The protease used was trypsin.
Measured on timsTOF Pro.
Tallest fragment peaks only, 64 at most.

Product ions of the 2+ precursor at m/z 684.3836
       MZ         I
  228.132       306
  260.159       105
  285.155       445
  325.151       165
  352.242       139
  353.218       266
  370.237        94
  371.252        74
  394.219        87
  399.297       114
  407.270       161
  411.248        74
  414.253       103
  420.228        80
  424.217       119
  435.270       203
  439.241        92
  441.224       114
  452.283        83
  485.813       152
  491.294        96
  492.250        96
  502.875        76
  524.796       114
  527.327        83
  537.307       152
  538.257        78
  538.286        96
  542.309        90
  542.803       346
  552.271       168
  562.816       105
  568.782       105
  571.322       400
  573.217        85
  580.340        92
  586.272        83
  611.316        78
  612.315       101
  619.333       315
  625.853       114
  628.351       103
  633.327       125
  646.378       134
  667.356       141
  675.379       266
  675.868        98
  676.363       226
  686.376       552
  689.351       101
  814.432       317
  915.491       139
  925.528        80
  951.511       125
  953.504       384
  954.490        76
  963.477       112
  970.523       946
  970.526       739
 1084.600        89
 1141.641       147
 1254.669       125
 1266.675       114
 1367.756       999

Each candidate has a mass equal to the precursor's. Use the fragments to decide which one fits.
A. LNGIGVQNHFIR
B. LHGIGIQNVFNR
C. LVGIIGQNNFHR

Selected: A, LNGIGVQNHFIR. b and y ions with a match: 8 for A, 1 for B and 1 for C.

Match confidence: almost certain
Peak annotations:
- prec+, 1367.76
- y8+, 970.52
- y5+, 686.38
- b3+, 285.16
- y8-NH3+, 953.50
- y6+, 814.43
- y11-NH3++, 619.33
- b2+, 228.13
- prec-H2O++, 675.38
- y3+, 435.27
- b6-NH3+, 537.31
- b9-H2O+, 915.49
- y11+, 1254.67
- prec-NH3++, 675.87
- y9++, 542.31